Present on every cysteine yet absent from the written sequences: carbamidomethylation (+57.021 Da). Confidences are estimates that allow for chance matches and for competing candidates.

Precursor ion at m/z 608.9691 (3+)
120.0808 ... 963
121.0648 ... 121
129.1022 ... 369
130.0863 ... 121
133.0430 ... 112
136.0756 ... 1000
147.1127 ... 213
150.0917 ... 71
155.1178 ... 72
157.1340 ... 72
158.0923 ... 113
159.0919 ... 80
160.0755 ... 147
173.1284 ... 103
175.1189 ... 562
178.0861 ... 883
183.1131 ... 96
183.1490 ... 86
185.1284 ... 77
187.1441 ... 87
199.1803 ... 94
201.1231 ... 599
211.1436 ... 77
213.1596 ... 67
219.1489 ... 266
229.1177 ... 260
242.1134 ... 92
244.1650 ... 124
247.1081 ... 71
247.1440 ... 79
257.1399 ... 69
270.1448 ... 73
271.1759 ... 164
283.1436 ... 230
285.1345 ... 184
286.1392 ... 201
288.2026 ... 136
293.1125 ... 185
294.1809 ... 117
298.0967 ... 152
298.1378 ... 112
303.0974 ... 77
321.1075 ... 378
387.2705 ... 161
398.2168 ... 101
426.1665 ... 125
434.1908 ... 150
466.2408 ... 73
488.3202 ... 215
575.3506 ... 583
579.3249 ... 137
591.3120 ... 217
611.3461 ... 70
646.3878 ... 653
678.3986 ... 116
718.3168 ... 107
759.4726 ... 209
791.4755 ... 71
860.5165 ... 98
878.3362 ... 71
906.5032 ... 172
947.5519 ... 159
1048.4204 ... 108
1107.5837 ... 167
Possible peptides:
1. (ac)-YDLFHCSTLASTVLR 90%
Mods: acetylation on the N-terminus
Calculated mass: 1823.8876 Da
Intensity explained: 69%
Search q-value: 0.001
Order not fixed by the main ion series: Y1-D2, F4-H5
Ions assigned: F immonium at 120.0808 | C(cam) immonium at 133.0430 | Y immonium at 136.0756 | int. LA-CO at 157.1340 | y1-NH3+ at 158.0923 | int. TV-CO at 173.1284 | y1+ at 175.1189 | a1+ at 178.0861 | int. TV-H2O at 183.1131 | int. LA at 185.1284 | int. TV at 201.1231 | int. VL at 213.1596 | int. DL at 229.1177 | int. FH-CO at 257.1399 | y2-NH3+ at 271.1759 | int. FH at 285.1345 | y2+ at 288.2026 | a2+ at 293.1125 | int. HC at 298.0967 | b2-H2O+ at 303.0974 | b2+ at 321.1075 | y3+ at 387.2705 | int. LFH at 398.2168 | b3+ at 434.1908 | y4+ at 488.3202 | y5+ at 575.3506 | y6+ at 646.3878 | b5+ at 718.3168 | y7+ at 759.4726 | y8+ at 860.5165 | y9+ at 947.5519 | b8-H2O+ at 1048.4204 | y10+ at 1107.5837

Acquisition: Proteins were proteolysed with trypsin. What were the spectra measured on? Q Exactive.